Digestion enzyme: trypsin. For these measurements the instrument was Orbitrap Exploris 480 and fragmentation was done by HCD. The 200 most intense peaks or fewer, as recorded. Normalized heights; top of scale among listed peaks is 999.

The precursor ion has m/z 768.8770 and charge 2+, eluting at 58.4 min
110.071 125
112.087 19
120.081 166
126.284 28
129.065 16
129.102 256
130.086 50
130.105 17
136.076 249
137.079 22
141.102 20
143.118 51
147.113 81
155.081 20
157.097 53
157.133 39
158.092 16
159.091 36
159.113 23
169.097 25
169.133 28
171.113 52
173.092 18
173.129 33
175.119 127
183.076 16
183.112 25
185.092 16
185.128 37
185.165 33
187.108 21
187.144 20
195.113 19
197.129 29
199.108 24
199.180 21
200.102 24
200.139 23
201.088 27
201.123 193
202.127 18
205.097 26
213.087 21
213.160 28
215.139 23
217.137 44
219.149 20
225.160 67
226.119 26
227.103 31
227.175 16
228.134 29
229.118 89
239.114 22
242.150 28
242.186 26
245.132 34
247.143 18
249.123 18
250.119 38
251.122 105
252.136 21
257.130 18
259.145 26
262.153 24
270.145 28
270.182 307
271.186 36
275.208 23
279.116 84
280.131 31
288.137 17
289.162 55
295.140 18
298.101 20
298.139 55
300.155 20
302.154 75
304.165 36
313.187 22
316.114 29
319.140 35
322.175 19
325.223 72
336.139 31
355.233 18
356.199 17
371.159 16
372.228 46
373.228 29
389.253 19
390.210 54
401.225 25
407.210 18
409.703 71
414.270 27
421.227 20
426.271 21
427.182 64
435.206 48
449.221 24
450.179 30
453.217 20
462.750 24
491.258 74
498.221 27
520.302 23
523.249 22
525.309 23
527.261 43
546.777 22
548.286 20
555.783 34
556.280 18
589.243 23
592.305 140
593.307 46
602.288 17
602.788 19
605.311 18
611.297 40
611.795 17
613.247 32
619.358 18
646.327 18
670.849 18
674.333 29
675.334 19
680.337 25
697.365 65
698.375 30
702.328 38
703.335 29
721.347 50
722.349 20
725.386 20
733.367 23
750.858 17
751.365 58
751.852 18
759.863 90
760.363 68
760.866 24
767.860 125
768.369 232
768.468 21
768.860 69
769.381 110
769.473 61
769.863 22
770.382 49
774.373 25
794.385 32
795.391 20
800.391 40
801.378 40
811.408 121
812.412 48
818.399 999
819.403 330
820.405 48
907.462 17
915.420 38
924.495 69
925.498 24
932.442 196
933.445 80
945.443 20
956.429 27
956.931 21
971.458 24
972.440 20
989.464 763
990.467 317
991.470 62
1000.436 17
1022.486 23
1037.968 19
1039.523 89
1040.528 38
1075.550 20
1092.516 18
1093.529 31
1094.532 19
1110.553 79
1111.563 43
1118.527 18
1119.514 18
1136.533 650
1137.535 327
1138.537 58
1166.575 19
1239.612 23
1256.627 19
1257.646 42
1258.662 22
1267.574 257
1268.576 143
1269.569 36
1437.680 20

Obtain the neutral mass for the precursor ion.
Evaluating 2 × (m/z − 1.00728) gives 1535.739 Da.

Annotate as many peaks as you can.
175.119 → y1 +R
289.162 → y3 +GG
390.210 → y4 +T
491.258 → y5 +T
592.305 → y6 +T
721.347 → y7 +E
818.399 → y8 +P
409.703 → y8(2+)
932.442 → y9 +N
989.464 → y10 +G
1136.533 → y11 +F
1267.574 → y12 +M
1437.680 → y14 +GI
157.097 → b2 +VG
270.182 → b3 +I
401.225 → b4 +M
548.286 → b5 +F
605.311 → b6 +G
945.443 → b9 +NPE
158.092 → y1-NH3
800.391 → y8-H2O
801.378 → y8-NH3
915.420 → y9-NH3
971.458 → y10-H2O
972.440 → y10-NH3
1118.527 → y11-H2O
1119.514 → y11-NH3
702.328 → b7-NH3
129.102 → a2
242.186 → a3
373.228 → a4
143.118 → int. GI-CO
171.113 → int. GI
199.108 → int. PE-CO
205.097 → int. FG
217.137 → int. IM-CO
227.103 → int. PE
245.132 → int. IM
251.122 → int. MF-CO
279.116 → int. MF
302.154 → int. GIM
319.140 → int. FGN
336.139 → int. MFG
449.221 → int. GIMF
450.179 → int. MFGN
112.087 → R-NH3 immonium
120.081 → F immonium
130.105 → a2 13C
271.186 → b3 13C
593.307 → y6 13C
703.335 → b7-NH3 13C
722.349 → y7 13C
819.403 → y8 13C
820.405 → y8 13C2
933.445 → y9 13C
990.467 → y10 13C
991.470 → y10 13C2
1137.535 → y11 13C
1138.537 → y11 13C2
1268.576 → y12 13C
1269.569 → y12 13C2

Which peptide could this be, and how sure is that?
VGIMFGNPETTTGGR (confidence 99%)

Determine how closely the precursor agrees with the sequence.
m/z calculated: 768.8774. Resulting error: -0.5 ppm.

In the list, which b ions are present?
b2, b3, b4, b5, b6 and b9.

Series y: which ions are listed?
y1, y3, y4, y5, y6, y7, y8, y9, y10, y11, y12 and y14.

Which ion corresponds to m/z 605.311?
The signal at m/z 605.311 corresponds to b6, namely the first 6 residues (VGIMFG), charge 1+.